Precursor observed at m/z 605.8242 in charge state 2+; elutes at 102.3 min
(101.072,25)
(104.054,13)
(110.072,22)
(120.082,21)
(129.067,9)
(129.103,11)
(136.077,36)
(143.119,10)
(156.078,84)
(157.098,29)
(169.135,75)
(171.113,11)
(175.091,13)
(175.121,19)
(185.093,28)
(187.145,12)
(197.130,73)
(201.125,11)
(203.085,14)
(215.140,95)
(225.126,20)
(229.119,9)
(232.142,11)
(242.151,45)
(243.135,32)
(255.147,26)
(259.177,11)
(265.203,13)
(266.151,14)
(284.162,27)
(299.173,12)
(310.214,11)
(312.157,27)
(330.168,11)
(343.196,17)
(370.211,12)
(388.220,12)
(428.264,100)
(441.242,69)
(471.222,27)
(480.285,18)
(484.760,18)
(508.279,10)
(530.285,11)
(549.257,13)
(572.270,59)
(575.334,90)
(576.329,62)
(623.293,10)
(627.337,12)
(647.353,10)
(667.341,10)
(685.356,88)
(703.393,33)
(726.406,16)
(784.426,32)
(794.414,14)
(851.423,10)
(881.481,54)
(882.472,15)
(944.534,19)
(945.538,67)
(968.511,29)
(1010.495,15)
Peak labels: y1 156.08, y2 255.15, y4 471.22, y5 572.27, y6 685.36, y7 784.43, y8 881.48, y8^2+ 441.24, y9 968.51, y9^2+ 484.76, b2 243.14, b3 330.17, y6-H2O 667.34, b2-H2O 225.13, b3-H2O 312.16, b5-H2O 508.28, a2 215.14, int(SPV-H2O) 266.15, int(SPV) 284.16, int(PVL) 310.21, int(PVLTSE) 627.34, immonium H 110.07
Leading candidate: ELSPVLTSEVH
How sure: 99%
Also possible: none close
Theoretical neutral mass: 1209.6241 Da; Explained intensity: 42%; Cleavages seen: 8 of 10; Neutral mass: 1209.634 Da; Residues whose order the peaks leave open: E1-L2, S8-E9

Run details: The sample was sourced from Homo sapiens. The sample: method: Q Exactive, LC-MS/MS. Fragmentation method: HCD.